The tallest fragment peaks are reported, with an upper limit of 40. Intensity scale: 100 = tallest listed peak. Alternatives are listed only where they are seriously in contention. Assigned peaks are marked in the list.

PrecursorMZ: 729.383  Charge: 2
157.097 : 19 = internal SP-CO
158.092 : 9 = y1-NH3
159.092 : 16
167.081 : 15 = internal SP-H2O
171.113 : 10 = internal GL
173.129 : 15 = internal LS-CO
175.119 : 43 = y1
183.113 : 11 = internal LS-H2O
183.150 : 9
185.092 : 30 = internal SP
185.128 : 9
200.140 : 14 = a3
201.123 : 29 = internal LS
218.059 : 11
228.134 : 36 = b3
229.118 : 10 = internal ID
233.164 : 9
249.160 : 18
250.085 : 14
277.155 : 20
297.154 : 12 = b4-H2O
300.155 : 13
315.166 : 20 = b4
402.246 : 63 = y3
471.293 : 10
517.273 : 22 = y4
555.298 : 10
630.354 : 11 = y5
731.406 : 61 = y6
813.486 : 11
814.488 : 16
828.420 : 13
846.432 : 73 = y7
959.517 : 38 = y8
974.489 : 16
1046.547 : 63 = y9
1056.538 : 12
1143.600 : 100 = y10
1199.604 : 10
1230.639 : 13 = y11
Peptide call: GGLSPSIDTLDNIR (99%)
Chemical formula: C61H104N18O23
Theoretical neutral mass: 1456.7522 Da
Bond coverage: 10 of 13
From protein: Serine/threonine-protein phosphatase (MMYC01_200159, A0A150AS86)
Protein's organism: Madurella mycetomatis
Order taken from the database: G1-L3, N12-I13

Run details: Sample from Madurella mycetomatis. Sample details: strain: MM55; material: mycelia; treatment: iron limitation; time: 7 days; medium: iron-deplete yeast nitrogen base with glucose and glutamine, pH 6.5; extract: SDS lysate, FASP tryptic digest. Proteolysis was carried out with trypsin. Instrument and fragmentation method: Q Exactive, HCD.